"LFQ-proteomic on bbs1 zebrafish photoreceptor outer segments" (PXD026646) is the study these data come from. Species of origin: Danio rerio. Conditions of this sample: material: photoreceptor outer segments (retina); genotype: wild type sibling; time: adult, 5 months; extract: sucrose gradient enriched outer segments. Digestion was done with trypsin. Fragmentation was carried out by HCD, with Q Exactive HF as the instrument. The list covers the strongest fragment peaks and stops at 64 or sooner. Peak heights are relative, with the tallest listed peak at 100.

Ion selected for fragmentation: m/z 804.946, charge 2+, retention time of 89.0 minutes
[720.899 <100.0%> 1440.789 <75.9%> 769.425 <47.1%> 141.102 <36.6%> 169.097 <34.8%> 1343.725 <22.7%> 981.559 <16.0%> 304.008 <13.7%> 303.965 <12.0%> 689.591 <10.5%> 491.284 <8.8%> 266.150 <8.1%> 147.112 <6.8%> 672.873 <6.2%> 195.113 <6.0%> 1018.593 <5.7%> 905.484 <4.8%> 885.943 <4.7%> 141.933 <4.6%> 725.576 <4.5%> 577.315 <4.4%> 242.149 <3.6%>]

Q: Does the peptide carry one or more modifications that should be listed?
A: The answer is no.

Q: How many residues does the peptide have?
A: Residue count: 15.

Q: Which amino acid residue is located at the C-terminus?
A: Lysine, K.

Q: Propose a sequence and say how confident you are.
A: APPPLDLSQITSLEK (high)

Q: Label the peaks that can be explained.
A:
* 720.899 = y13++
* 1440.789 = y13+
* 769.425 = y14++
* 141.102 = a2+
* 169.097 = b2+
* 1343.725 = y12+
* 266.150 = b3+
* 147.112 = y1+
* 195.113 = int(PP)
* 1018.593 = y9+
* 905.484 = y8+
* 577.315 = y5+
* 242.149 = int(QI)

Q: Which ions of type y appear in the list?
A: y1, y5, y8, y9, y12, y13 and y14.

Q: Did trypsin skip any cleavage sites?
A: Zero.

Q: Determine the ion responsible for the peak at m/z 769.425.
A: The identity of the m/z 769.425 peak is y14++: the last 14 residues (PPPLDLSQITSLEK), charge 2+.